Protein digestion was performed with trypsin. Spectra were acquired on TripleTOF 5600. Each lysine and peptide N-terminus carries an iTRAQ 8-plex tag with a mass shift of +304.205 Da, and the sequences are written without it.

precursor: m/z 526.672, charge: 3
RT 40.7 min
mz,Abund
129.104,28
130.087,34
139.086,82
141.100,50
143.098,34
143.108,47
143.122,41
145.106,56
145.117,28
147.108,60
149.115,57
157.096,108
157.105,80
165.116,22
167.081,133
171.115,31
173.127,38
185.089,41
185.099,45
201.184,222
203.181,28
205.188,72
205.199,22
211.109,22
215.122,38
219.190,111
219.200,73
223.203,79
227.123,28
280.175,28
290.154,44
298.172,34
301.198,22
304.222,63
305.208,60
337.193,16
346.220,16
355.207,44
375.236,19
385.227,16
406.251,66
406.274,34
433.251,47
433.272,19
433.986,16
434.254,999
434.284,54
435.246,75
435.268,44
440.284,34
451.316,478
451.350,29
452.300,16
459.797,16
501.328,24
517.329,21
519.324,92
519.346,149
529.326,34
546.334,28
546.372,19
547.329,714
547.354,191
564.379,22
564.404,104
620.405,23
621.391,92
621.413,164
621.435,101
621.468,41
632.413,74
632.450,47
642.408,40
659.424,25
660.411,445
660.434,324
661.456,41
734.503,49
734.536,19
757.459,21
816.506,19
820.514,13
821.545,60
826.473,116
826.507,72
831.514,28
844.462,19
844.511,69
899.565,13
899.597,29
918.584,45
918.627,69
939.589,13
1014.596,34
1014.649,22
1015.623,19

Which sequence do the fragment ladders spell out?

The neutral mass calculated from the precursor m/z 526.672 and charge 3+ is 1576.994 Da.

y ladder as read from the C-terminus, with water plus a proton (19.018) as the base:
y1 451.316: +432.298 = K(+304.21)
y2 564.404: +113.088 = L/I
y3 621.413: +57.009 = G
y4 734.503: +113.090 = L/I
y5 821.545: +87.042 = S
y6 918.584: +97.039 = P
From the last y ion to the whole peptide (MH+): 659.42 = a gap, not read here

b-ion ladder, read starting at the N-terminus, from a single proton (1.007):
b1 434.254: +433.247 = E with the terminal +304.21
b2 547.329: +113.075 = L/I
b4 757.459: +210.130 = tentatively L/I + P, order unknown
b? 1014.596: +257.137 = tentatively R + T, order unknown
From the last b ion to the whole peptide (MH+, less water): 545.39 = tentatively K(+304.21) + L/I, order unknown

Joining the ladders at b 547.329 and y 918.584: 113.10 = L/I

matched_peptide = ELLPSLGLK; calculated_mass = 1577.001 Da. Caveat: nothing in these steps tells L from I.

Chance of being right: 99%
Ion assignments: y_1 (451.316), y_2 (564.404), y_3 (621.413), y_4 (734.503), y_5 (821.545), y_6 (918.584), y_6^2+ (459.797), b_1 (434.254), b_2 (547.329), b_3 (660.434), b_4 (757.459), b_5 (844.511), b_7 (1014.596), y_1-NH3 (434.284), y_2-NH3 (547.354), y_7-NH3 (1014.649), y_8-NH3^2+ (564.379), b_2-H2O (529.326), b_3-H2O (642.408), b_5-H2O (826.507), b_6-H2O (939.589), a_1 (406.251), a_2 (519.346), a_3 (632.413), a_5 (816.506), int PS-CO (157.096), int PS-H2O (167.081), int LG (171.115), int PS (185.089), int LPS (298.172), intact tag (305.208)